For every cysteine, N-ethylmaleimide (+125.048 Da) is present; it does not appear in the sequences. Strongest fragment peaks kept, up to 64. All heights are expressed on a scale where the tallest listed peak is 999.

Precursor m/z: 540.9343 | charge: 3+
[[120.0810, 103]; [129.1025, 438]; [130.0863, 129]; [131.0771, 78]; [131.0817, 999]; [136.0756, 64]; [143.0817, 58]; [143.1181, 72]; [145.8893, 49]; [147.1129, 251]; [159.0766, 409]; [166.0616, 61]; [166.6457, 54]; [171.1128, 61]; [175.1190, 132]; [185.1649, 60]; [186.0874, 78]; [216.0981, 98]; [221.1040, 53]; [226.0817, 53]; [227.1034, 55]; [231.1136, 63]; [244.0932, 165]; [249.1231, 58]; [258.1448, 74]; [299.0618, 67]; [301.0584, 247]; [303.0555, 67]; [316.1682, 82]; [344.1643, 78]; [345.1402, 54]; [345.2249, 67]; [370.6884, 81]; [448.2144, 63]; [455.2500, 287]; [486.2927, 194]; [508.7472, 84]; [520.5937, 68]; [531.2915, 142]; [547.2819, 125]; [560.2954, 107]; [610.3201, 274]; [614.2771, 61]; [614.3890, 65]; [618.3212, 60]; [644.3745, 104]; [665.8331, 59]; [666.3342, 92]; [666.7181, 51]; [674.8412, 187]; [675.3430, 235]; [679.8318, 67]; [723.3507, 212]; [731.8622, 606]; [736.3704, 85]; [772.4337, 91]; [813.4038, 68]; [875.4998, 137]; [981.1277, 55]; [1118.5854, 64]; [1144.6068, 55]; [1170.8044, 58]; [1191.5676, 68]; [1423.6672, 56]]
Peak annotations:
120.0810: imm(F)
129.1025: y(1)-H2O
130.0863: y(1)-NH3
131.0817: a(2)
147.1129: y(1)
159.0766: b(2)
186.0874: internal AN
216.0981: internal TN
226.0817: internal NE-H2O
244.0932: internal NE
258.1448: y(2)-H2O
345.1402: internal NET
486.2927: y(4)
610.3201: y(10)++
614.3890: y(5)
665.8331: y(11)-H2O++
666.3342: y(11)-NH3++
674.8412: y(11)++
675.3430: y(11)++ isotope
723.3507: y(12)-NH3++
731.8622: y(12)++
875.4998: y(7)
1118.5854: y(9)
Possible sequences:
  SANETNEFNKPIEK (99%)
Modified residues: none; Formula: C69H109N19O26; Calculated monoisotopic mass: 1619.7791 Da; Matched intensity: 60%; Bond coverage: 8 of 13; Source protein: WASH complex subunit 2 (FAM21, A1ZBW7); Protein positions: 721-734; Precursor neutral mass: 1619.781 Da; Order not fixed by the main ion series: S1-A2, N6-E7, F8-N9, P11-E13

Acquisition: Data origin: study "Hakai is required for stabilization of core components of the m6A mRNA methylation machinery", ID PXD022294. Sample species: Drosophila melanogaster. Conditions of this sample: strain: S2R+; material: cells; genotype: control knockdown (lacZ dsRNA). The proteins had been digested by trypsin. Tandem mass spectra were obtained on Q Exactive Plus by means of HCD fragmentation.